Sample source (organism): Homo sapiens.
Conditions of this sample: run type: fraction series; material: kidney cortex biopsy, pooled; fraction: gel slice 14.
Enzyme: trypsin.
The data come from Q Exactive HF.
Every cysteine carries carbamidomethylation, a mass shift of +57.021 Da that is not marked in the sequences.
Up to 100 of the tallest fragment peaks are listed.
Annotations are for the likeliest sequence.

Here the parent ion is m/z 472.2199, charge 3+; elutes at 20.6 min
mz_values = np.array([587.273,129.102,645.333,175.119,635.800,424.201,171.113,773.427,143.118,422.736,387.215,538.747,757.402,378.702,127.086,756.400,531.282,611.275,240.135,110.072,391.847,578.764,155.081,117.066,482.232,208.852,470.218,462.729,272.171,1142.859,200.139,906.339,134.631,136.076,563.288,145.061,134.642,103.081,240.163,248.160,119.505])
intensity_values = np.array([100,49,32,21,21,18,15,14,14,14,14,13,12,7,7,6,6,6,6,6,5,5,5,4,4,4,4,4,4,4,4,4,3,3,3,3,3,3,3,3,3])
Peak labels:
ion	m/z
immonium H	110.07
a2	117.07
GP-CO internal	127.09
immonium Y	136.08
b2	145.06
GP internal	155.08
y1	175.12
y11^3	424.20
y8^2	470.22
y4	482.23
y9^2	538.75
y10-NH3^2	578.76
y10^2	587.27
y5	611.28
y11^2	635.80
Call: SGPPHRGDESGYR
Confidence: 0.99
PTMs: none
Precursor mass error: -0.5 ppm
Backbone bonds with an ion: 7 of 12
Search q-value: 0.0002
From protein: Periphilin-1 (PPHLN1, Q8NEY8)
Location: 73-85
Measured neutral mass: 1413.638 Da
Residues whose order the peaks leave open: S1-G2, R6-D8, S10-Y12